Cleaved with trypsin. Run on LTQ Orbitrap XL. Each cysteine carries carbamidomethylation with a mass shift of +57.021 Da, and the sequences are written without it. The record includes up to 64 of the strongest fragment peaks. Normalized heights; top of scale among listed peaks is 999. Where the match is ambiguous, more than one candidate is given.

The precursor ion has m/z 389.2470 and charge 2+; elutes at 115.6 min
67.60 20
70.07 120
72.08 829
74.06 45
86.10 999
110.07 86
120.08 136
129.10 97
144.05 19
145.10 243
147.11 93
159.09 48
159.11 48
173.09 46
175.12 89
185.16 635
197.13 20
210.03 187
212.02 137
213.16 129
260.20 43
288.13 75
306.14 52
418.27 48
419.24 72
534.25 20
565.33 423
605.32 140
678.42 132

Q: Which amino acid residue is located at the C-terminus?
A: Lysine, K.

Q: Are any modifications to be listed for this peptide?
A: No, none to report.

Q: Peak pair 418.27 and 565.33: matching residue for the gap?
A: The observed gap, 147.06, agrees with the residue mass of phenylalanine (F), 147.07.

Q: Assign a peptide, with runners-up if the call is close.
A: VLFSAIK
Confidence: 0.99

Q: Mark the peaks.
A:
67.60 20 ?
70.07 120 ?
72.08 829 imm V
74.06 45 ?
86.10 999 imm L/I
110.07 86 ?
120.08 136 imm F
129.10 97 y1-H2O
144.05 19 ?
145.10 243 ?
147.11 93 y1
159.09 48 ?
159.11 48 ?
173.09 46 ?
175.12 89 ?
185.16 635 a2
197.13 20 ?
210.03 187 ?
212.02 137 ?
213.16 129 b2
260.20 43 y2
288.13 75 internal FSA-H2O
306.14 52 internal FSA
418.27 48 y4
419.24 72 ?
534.25 20 ?
565.33 423 y5
605.32 140 ?
678.42 132 y6

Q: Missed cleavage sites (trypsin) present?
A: Zero.

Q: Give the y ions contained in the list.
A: y1, y2, y4, y5 and y6.

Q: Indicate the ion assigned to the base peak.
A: The signal at m/z 86.10 is annotated imm L/I: the immonium ion of leucine or isoleucine.

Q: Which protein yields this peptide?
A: Transcriptional regulator, Cro/CI family (PP_0852, Q88PJ8), residues 279 to 285.